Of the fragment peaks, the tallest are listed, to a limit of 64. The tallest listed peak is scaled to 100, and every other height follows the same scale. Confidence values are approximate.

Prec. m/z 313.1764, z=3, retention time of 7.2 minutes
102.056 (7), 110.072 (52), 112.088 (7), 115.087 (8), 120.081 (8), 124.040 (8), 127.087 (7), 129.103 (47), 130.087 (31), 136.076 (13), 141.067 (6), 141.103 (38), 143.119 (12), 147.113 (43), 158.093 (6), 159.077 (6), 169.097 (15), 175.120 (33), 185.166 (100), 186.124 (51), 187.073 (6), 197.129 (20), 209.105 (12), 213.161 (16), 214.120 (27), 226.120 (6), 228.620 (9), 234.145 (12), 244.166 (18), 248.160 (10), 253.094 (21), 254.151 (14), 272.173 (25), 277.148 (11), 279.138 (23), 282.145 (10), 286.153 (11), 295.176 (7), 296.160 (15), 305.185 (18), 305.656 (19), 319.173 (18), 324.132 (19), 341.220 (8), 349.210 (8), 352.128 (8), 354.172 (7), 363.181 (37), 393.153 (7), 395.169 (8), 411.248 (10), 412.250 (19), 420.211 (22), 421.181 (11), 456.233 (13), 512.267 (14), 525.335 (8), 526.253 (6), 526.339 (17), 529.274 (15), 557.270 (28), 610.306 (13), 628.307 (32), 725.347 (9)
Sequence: VLPAHDASK, very strong, 99%
Calculated monoisotopic mass: 936.5029 Da
Mass error: +4.8 ppm
Intensity explained: 54%
Bonds covered: 7 of 8
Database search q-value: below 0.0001
Source protein: Filamin-C (FLNC, Q14315)
Position in protein: 1533-1541
Taxon: Homo sapiens
Measured neutral mass: 936.507 Da
Order not shown by the fragments: V1-L2
Ion assignments:
* 147.11 = y1
* 234.15 = y2
* 305.19 = y3
* 420.21 = y4
* 557.27 = y5
* 279.14 = y5^2
* 628.31 = y6
* 363.18 = y7^2
* 213.16 = b2
* 129.10 = y1-H2O
* 130.09 = y1-NH3
* 305.66 = y6-H2O^2
* 185.17 = a2
* 141.07 = internal-AS-H2O
* 141.10 = internal-PA-CO
* 159.08 = internal-AS
* 169.10 = internal-PA
* 187.07 = internal-DA
* 209.11 = internal-AH
* 253.09 = internal-HD
* 324.13 = internal-AHD
* 395.17 = internal-AHDA
* 421.18 = internal-PAHD
* 110.07 = immonium H

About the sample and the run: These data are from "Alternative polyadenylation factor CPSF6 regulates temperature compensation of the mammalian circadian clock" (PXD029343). Sample origin: Homo sapiens. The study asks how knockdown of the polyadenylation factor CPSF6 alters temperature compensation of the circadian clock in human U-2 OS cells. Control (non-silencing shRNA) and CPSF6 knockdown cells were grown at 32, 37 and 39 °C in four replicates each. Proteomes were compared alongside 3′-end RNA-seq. For digestion, trypsin was used. Setup: Q Exactive HF, HCD.